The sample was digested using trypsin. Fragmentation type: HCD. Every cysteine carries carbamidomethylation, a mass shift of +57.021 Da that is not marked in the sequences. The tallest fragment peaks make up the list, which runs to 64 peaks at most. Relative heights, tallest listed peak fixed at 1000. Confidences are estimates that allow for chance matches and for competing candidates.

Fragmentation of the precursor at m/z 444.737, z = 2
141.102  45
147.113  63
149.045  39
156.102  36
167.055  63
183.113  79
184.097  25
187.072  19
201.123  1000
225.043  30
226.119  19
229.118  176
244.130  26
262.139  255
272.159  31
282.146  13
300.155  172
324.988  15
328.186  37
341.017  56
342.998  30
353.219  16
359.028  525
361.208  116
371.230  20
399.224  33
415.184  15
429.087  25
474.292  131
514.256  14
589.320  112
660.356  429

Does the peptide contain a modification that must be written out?
Negative.

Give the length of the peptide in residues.
Peptide length = 8 residues.

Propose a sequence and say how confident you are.
DLADLVDK
Match probability: 0.99

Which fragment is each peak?
147.113 y1, 262.139 y2, 361.208 y3, 474.292 y4, 589.320 y5, 660.356 y6, 229.118 b2, 300.155 b3, 415.184 b4, 244.130 y2-18, 282.146 b3-18, 201.123 a2, 272.159 a3, 187.072 int(AD), 328.186 int(DLV), 399.224 int(ADLV)

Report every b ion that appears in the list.
b2, b3 and b4.

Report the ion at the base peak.
m/z 201.123 is due to a2, that is, the first 2 residues (DL), charge 1+, minus CO.

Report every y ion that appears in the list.
y1, y2, y3, y4, y5 and y6.